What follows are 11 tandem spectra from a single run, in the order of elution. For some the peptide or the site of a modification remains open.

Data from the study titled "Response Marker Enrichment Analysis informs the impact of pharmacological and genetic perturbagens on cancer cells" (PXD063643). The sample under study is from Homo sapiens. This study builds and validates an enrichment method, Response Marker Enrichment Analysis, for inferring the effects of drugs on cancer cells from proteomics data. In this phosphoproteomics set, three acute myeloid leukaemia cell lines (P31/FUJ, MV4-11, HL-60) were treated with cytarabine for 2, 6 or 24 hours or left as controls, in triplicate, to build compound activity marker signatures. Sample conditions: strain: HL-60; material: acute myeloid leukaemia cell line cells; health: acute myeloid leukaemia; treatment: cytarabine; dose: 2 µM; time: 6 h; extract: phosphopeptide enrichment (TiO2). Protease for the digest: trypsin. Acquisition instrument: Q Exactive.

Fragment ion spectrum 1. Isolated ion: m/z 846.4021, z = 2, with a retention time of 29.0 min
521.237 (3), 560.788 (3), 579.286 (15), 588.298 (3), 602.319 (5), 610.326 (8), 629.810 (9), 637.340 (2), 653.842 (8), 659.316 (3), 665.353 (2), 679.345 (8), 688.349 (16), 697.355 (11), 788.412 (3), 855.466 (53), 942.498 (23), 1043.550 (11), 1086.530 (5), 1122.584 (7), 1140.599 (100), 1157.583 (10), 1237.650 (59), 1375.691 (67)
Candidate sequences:
1) TVSS[Phospho]PPTSPRPGSAATV: 0.95
Matched peaks: 602.319 is y7; 610.326 is y13-18^2+; 653.842 is y14-98^2+; 688.349 is b15-98^2+; 697.355 is y15-98^2+; 855.466 is y9; 942.498 is y10; 1043.550 is y11; 1122.584 is y12-18; 1140.599 is y12; 1237.650 is y13; 1375.691 is b15-98

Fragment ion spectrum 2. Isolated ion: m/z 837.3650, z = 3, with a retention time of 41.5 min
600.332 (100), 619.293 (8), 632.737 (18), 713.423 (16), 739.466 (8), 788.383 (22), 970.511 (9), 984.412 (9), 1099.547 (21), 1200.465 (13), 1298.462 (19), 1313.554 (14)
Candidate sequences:
1) PSEAASEESNS[Phospho]EIEQEIPVEQK: 0.25
2) PSEAAS[Phospho]EESNSEIEQEIPVEQK: 0.20
3) PS[Phospho]EAASEESNSEIEQEIPVEQK: 0.20
4) PSEAASEES[Phospho]NSEIEQEIPVEQK: 0.20
Too few site-determining ions to place the modification firmly.
Matched peaks under the best match: 600.332 is y5; 713.423 is y6; 970.511 is y8; 984.412 is y16^2+; 1099.547 is y9; 1200.465 is b12-98; 1298.462 is b12; 1313.554 is b13-98

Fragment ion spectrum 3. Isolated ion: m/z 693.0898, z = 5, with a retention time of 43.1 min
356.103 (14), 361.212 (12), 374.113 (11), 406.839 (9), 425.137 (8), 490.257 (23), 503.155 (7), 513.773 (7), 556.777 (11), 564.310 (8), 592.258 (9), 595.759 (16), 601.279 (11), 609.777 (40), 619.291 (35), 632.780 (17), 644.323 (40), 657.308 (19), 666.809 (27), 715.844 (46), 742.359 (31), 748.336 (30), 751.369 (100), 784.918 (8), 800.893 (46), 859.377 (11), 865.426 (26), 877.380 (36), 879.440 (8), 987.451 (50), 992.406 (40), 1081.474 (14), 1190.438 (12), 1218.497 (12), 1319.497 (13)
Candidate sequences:
1) C[Carbamidomethyl]GS[Phospho]GPVHISGQ[Deamidated]HLVAVEEDAESEDEEEEDVK: 0.80
Matched peaks: 361.212 is y3; 490.257 is y4; 601.279 is y5-18; 619.291 is y5; 657.308 is b13-98^2+; 742.359 is b15-98^2+; 748.336 is y6; 859.377 is y7-18; 877.380 is y7; 992.406 is y8; 1319.497 is y11-18

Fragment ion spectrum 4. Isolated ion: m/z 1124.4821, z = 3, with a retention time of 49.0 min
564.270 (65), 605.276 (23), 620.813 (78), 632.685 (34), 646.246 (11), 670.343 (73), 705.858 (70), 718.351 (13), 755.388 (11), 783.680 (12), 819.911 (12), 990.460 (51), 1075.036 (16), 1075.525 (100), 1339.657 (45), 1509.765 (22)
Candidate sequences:
1) S[Phospho]WTSAQNAC[Carbamidomethyl]S[Phospho]EHGATLAVIDSEKDMNFLK with an M+1 precursor: 0.15
2) S[Phospho]WTS[Phospho]AQNAC[Carbamidomethyl]SEHGATLAVIDSEKDMNFLK with an M+1 precursor: 0.10
3) SWTS[Phospho]AQNAC[Carbamidomethyl]S[Phospho]EHGATLAVIDSEKDMNFLK with an M+1 precursor: 0.10
4) S[Phospho]WTSAQNAC[Carbamidomethyl]SEHGAT[Phospho]LAVIDSEKDMNFLK with an M+1 precursor: 0.05
Too few site-determining ions to place the modification firmly.
Matched peaks under the best match: 605.276 is y10-17^2+; 670.343 is y11^2+; 755.388 is y13^2+; 1339.657 is y11; 1509.765 is y13

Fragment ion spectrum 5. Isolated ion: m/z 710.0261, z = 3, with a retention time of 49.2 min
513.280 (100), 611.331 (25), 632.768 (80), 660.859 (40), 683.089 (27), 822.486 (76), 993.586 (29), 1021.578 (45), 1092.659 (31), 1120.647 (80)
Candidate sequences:
1) RIQDPVLQAVTS[Phospho]QTSLPGH with an M+1 precursor: 0.40
2) RIQDPVLQAVTSQTS[Phospho]LPGH with an M+1 precursor: 0.25
3) RIQDPVLQAVTSQT[Phospho]SLPGH with an M+1 precursor: 0.15
4) RIQDPVLQAVT[Phospho]SQTSLPGH with an M+1 precursor: 0.10
Too few site-determining ions to place the modification firmly.
Matched peaks under the best match: 513.280 is b4; 660.859 is y13-98^2+; 822.486 is b7; 993.586 is a9; 1021.578 is b9; 1092.659 is a10; 1120.647 is b10

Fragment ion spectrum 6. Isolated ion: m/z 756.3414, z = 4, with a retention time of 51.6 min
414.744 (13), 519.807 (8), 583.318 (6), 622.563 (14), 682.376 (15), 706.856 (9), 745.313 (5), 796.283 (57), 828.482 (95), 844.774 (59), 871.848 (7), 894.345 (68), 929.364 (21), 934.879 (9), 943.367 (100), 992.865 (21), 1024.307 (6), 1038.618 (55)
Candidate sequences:
1) GGS[Phospho]AHGDDDDDGPHFEPVVPLPDKIEVK: 0.60
Matched peaks: 414.744 is y7^2+; 519.807 is y9^2+; 682.376 is int. PDKIEV; 796.283 is b16-98^2+; 828.482 is y7; 894.345 is b18-98^2+; 992.865 is b19^2+; 1024.307 is b11-98; 1038.618 is y9

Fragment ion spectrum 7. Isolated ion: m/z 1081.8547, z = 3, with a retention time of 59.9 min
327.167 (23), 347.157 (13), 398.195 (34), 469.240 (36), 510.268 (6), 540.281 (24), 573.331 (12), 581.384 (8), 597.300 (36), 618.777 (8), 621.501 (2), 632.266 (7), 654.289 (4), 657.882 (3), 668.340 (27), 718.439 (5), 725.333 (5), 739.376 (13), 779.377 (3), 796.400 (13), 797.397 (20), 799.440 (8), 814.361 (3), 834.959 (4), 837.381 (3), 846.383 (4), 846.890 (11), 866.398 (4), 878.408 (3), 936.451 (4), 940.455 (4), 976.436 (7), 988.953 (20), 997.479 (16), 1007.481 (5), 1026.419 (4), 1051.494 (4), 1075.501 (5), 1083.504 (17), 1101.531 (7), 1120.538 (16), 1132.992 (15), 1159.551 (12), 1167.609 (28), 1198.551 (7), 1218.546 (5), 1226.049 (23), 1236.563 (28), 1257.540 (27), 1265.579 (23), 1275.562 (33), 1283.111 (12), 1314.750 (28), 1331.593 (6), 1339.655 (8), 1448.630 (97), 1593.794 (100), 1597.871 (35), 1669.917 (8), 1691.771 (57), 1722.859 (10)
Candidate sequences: no reliable match

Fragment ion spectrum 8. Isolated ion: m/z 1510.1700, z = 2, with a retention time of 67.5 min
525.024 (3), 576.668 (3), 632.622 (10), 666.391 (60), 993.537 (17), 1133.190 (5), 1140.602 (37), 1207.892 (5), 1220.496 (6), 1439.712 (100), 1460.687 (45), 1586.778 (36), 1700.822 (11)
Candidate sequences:
1) KTSFDQDS[Phospho]DVDIFPSDFPTEPPSLPR with an M+2 precursor: 0.25
2) KTS[Phospho]FDQDSDVDIFPSDFPTEPPSLPR with an M+2 precursor: 0.20
3) KT[Phospho]SFDQDSDVDIFPSDFPTEPPSLPR with an M+2 precursor: 0.10
Too few site-determining ions to place the modification firmly.
Matched peaks under the best match: 666.391 is y6; 993.537 is y9; 1140.602 is y10; 1220.496 is b11-98; 1439.712 is y13; 1586.778 is y14

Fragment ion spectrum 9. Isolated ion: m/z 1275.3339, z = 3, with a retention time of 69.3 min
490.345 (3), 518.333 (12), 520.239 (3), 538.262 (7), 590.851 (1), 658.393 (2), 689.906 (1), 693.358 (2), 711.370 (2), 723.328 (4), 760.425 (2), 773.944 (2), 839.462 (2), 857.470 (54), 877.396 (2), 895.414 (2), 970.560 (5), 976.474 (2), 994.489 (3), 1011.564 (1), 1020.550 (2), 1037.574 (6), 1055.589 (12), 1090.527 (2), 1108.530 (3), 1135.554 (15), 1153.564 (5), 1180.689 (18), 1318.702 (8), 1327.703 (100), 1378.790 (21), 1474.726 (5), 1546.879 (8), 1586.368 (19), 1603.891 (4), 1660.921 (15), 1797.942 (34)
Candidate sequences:
1) TS[Phospho]FLHLLHQNSFATGLTATVGVDFRVKTLLVDNK with an M+1 precursor: 0.15
2) T[Phospho]SFLHLLHQNSFATGLTATVGVDFRVKTLLVDNK with an M+1 precursor: 0.10
3) TSFLHLLHQNS[Phospho]FATGLTATVGVDFRVKTLLVDNK with an M+1 precursor: 0.10
4) TSFLHLLHQNSFAT[Phospho]GLTATVGVDFRVKTLLVDNK with an M+1 precursor: 0.05
Too few site-determining ions to place the modification firmly.
Matched peaks under the best match: 658.393 is y11-17^2+; 773.944 is y13^2+; 1546.879 is y13; 1603.891 is y14

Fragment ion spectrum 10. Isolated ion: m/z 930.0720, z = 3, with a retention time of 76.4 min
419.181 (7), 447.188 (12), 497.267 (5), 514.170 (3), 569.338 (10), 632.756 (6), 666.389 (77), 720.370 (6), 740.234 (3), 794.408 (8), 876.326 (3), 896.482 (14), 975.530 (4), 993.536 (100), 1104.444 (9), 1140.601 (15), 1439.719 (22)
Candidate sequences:
1) SFDQDS[Phospho]DVDIFPSDFPTEPPSLPR: 0.45
2) S[Phospho]FDQDSDVDIFPSDFPTEPPSLPR: 0.45
Too few site-determining ions to place the modification firmly.
Matched peaks under the best match: 447.188 is int. FPSD; 497.267 is y9^2+; 569.338 is y5; 666.389 is y6; 720.370 is y13^2+; 876.326 is b8-98; 896.482 is y8; 975.530 is y9-18; 993.536 is y9; 1104.444 is b10-98; 1140.601 is y10; 1439.719 is y13

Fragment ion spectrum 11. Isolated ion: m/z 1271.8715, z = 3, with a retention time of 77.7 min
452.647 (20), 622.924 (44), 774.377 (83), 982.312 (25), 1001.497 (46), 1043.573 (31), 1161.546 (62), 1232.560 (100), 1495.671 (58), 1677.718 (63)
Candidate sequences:
1) TQEDEEEISTS[Phospho]PGVSEFVSDAFDAC[Carbamidomethyl]NLNQEDLR with an M+2 precursor: 0.25
2) TQEDEEEISTSPGVSEFVS[Phospho]DAFDAC[Carbamidomethyl]NLNQEDLR with an M+2 precursor: 0.15
3) TQEDEEEISTSPGVS[Phospho]EFVSDAFDAC[Carbamidomethyl]NLNQEDLR with an M+2 precursor: 0.05
4) TQEDEEEIS[Phospho]TSPGVSEFVSDAFDAC[Carbamidomethyl]NLNQEDLR with an M+2 precursor: 0.05
Too few site-determining ions to place the modification firmly.
Matched peaks under the best match: 774.377 is y6; 1001.497 is y8; 1161.546 is y9; 1232.560 is y10